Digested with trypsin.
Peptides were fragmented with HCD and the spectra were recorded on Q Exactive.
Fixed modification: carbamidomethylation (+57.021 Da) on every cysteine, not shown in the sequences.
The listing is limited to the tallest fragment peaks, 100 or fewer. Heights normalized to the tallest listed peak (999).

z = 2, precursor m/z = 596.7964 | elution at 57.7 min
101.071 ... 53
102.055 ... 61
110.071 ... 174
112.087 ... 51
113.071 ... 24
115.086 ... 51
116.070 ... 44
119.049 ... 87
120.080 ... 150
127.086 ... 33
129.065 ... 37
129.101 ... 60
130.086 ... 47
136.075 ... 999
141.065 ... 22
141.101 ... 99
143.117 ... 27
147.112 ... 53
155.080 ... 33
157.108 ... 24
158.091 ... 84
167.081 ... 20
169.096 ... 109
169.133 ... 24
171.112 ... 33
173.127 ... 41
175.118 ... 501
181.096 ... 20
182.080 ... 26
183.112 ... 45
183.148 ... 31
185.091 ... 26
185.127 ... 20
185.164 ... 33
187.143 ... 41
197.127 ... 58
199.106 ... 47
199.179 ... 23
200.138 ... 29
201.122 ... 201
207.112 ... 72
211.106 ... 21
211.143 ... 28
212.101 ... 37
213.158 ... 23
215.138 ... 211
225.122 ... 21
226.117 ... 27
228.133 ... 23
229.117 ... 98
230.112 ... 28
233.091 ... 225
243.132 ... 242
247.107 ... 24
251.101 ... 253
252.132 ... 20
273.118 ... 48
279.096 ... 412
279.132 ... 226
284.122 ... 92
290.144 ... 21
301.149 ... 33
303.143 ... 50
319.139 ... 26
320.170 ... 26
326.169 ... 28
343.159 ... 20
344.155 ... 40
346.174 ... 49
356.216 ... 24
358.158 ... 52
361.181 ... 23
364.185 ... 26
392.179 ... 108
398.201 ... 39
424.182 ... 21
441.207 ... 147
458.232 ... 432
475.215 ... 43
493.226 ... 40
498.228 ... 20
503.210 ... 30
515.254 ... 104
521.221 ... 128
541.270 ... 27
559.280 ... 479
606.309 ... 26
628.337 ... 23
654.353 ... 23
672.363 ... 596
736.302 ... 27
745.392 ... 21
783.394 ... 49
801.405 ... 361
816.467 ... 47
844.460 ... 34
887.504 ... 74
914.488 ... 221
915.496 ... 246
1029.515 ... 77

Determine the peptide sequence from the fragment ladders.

Precursor record: m/z 596.7964 | charge 2+ | neutral mass 1191.578 Da.

y series read C-terminus first; origin at water plus a proton (19.018):
y1 175.118: +156.100 = R
y2 290.144: +115.026 = D
y3 361.181: +71.037 = A
y4 458.232: +97.051 = P
y5 559.280: +101.048 = T
y6 672.363: +113.083 = L/I
y7 801.405: +129.042 = E
y8 914.488: +113.083 = L/I
y9 1029.515: +115.027 = D
Delta mass, final y ion to intact peptide (MH+): 163.07 = Y

From a start of one proton (1.007), the b ions read from the N-terminal end:
b2 279.096: +278.089 = tentatively D + Y, or M + M(+15.99), order unknown
b3 392.179: +113.083 = L/I
b4 521.221: +129.042 = E

The matched peptide reads YDLEITPADR and has a calculated mass of 1191.577 Da. The mass differences alone cannot distinguish L from I.

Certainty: confident, 99%
Fragment assignments: {"y1": 175.118, "y2": 290.144, "y3": 361.181, "y4": 458.232, "y5": 559.280, "y6": 672.363, "y7": 801.405, "y8": 914.488, "y9": 1029.515, "b2": 279.096, "b3": 392.179, "b4": 521.221, "y1-H2O": 157.108, "y1-NH3": 158.091, "y2-NH3": 273.118, "y3-NH3": 344.155, "y4-NH3": 441.207, "y5-H2O": 541.270, "y6-H2O": 654.353, "y7-H2O": 783.394, "b4-H2O": 503.210, "a2": 251.101, "a3": 364.185, "a4": 493.226, "internal PA-CO": 141.101, "internal PA": 169.096, "internal TP-CO": 171.112, "internal TP-H2O": 181.096, "internal IT-CO": 187.143, "internal IT-H2O": 197.127, "internal TP": 199.106, "internal DL-CO": 201.122, "internal IT": 215.138, "internal LE-H2O": 225.122, "internal DL": 229.117, "internal LE": 243.132, "internal PAD": 284.122, "internal LEI": 356.216, "internal DLE": 358.158, "immonium E": 102.055, "immonium R-NH3": 112.087, "immonium Y": 136.075, "y8 M+1": 915.496}